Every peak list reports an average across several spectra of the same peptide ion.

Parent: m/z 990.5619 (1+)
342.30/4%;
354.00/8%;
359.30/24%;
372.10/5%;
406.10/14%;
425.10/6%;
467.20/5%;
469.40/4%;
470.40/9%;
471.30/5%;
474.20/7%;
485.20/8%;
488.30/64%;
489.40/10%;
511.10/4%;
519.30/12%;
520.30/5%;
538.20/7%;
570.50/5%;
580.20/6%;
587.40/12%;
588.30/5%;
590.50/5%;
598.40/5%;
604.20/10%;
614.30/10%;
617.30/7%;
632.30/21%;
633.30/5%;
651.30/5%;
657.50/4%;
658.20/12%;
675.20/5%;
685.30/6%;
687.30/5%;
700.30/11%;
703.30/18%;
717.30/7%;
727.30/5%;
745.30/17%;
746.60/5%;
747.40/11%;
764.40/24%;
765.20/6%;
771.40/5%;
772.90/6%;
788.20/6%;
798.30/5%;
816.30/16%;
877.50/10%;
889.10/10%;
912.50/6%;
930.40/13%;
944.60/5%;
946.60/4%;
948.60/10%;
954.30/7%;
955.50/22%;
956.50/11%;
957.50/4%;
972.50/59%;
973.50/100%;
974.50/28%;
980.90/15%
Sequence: LLFEELAR [99%]
Elemental formula: C46H75N11O13 | Matched intensity: 46% | Cleavages seen: 5 of 7 | Order not shown by the fragments: F3-E4, A7-R8
Peak labels:
359.30 → y3
488.30 → y4
764.40 → y6
877.50 → y7
632.30 → b5
745.30 → b6
747.40 → y6-NH3
614.30 → b5-H2O
972.50 → precursor-H2O
973.50 → precursor-NH3
489.40 → y4 isotope
633.30 → b5 isotope

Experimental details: The biological material was derived from Rattus norvegicus. Method used for fragmentation: CID. MS2 resolution: low (0.5 m/z tolerance).